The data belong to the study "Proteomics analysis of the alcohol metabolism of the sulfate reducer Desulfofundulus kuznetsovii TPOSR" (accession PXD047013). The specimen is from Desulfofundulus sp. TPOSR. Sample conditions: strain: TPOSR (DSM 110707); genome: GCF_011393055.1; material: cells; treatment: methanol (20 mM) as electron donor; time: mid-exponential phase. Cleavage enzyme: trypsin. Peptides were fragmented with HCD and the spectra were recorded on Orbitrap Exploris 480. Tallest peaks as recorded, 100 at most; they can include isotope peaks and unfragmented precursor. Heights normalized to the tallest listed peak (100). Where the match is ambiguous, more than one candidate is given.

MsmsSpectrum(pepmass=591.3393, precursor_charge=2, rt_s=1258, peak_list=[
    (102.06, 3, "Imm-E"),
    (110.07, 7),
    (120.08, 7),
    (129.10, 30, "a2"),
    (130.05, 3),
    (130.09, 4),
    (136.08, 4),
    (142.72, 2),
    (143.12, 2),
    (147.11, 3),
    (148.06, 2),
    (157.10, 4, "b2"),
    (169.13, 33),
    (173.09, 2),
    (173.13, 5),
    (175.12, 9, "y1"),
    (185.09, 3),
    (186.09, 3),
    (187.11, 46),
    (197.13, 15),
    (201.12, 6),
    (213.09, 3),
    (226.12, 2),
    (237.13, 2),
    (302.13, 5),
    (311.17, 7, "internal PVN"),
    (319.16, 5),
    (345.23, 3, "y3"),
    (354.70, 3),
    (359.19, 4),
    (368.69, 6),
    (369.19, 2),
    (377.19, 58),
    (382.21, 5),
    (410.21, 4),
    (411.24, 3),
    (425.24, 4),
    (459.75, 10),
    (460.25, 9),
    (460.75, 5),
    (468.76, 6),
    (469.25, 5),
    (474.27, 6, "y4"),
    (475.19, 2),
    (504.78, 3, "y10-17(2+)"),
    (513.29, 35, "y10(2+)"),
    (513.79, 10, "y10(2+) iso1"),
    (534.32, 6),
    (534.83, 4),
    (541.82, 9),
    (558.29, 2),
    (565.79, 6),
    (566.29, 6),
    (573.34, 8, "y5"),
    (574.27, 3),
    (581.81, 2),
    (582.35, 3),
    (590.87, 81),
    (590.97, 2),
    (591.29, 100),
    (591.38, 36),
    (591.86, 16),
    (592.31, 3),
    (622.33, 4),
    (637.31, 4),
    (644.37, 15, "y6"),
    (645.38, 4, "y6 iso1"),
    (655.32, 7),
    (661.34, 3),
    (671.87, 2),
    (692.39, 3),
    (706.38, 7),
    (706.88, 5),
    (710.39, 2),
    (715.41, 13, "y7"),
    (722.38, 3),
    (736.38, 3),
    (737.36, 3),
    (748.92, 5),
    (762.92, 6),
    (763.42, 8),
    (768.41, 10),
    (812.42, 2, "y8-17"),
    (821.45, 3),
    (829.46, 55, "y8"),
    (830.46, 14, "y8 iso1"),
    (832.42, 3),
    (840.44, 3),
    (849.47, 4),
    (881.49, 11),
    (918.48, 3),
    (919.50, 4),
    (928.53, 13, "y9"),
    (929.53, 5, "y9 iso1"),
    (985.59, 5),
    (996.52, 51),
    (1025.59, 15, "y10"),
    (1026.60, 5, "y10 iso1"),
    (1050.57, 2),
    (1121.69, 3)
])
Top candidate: GVPVNAAVEAVR
Posterior probability: 0.99
Close rivals: none found
Calculated mass: 1180.6564 Da | Share of listed intensity explained: 26% | Protein: Maltodextrin phosphorylase (SAMN02745219_00188, A0A1M6AL29) | Location: 294-305 | Measured neutral mass: 1180.664 Da | Order taken from the database: G1-V2, A10-V11